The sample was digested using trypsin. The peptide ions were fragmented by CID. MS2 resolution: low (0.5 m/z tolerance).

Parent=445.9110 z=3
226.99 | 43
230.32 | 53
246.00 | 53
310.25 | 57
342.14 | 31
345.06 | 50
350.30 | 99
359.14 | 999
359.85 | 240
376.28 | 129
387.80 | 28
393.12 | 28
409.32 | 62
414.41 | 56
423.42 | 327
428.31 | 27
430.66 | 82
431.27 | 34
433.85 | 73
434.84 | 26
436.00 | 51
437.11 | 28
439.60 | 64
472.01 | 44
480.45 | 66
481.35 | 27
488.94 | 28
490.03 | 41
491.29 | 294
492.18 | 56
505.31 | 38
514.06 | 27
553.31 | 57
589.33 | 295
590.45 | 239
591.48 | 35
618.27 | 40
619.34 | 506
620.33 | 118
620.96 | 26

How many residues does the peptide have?
7 residues in total.

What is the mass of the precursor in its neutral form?
Evaluating 3 × (m/z − 1.00728) gives 1334.711 Da.

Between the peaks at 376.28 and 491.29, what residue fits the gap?
The interval measures 115.01 and matches aspartate (D), residue mass 115.03.

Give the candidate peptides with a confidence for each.
#1 (+229.16)-YPEPEDK(+229.16) (99%)

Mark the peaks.
y4^2+ or b4^2+ at 359.14, b3 at 619.34, b5^2+ at 423.42, y2 at 491.29, y1 at 376.28, y2 isotope at 492.18, b1 at 393.12

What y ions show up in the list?
y1 and y2.

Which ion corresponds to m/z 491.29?
Identity of m/z 491.29: y2 - the last 2 residues (DK), charge 1+.